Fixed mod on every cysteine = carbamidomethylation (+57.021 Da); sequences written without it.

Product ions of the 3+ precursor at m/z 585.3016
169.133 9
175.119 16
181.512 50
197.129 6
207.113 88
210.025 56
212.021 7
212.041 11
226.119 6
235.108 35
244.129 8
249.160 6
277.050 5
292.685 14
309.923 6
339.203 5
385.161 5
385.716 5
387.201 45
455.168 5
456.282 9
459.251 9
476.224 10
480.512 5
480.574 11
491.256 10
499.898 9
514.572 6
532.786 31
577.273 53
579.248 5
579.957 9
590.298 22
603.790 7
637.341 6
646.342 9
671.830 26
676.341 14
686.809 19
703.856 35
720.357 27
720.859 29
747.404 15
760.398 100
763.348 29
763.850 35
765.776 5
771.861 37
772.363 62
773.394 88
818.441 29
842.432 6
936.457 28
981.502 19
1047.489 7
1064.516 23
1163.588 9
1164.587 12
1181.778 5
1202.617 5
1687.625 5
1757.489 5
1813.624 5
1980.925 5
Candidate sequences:
1. AYIDKVQYPVTWDR, probability 0.99
Modifications: none; Formula: C82H120N20O23; Calculated monoisotopic mass: 1752.8835 Da; Error: -0.3 ppm; Matched intensity: 52%; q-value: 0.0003; From protein: Pherophorin domain-containing protein (CHLRE_17g696500v5, A8IQY5); Position in protein: 304-317; Species: Chlamydomonas reinhardtii
Annotation: y12++ at 760.398; y6 at 773.394; a2 at 207.113; y4 at 577.273; y6++ at 387.201; b2 at 235.108; y11++ at 703.856; b7 at 818.441; y7 at 936.457; y8 at 1064.516; b8 at 981.502; y1 at 175.119; y5 at 676.341; y9 iso1 at 1164.587; b8++ at 491.256; y3 at 476.224; internal IDKV at 456.282; y10++ at 646.342; internal PV-CO at 169.133; y9 at 1163.588; internal DK at 244.129; y8-NH3 at 1047.489; y10-H2O++ at 637.341; internal PV at 197.129

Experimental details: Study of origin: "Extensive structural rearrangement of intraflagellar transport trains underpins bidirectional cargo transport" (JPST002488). The biological source of the sample is Chlamydomonas reinhardtii. Conditions of this sample: strain: CC-4422 (dhc1b-3, mt+); genotype: dhc1b-3 temperature-sensitive dynein-2 heavy chain mutant; material: cilia; treatment: 34 °C for 10 hours, in situ DSSO cross-linking; medium: Tris-acetate-phosphate (TAP); extract: DSSO cross-linked peptides, size exclusion chromatography fraction; fraction: SEC B12. The protease here was trypsin. The instrument in this experiment was Orbitrap Eclipse.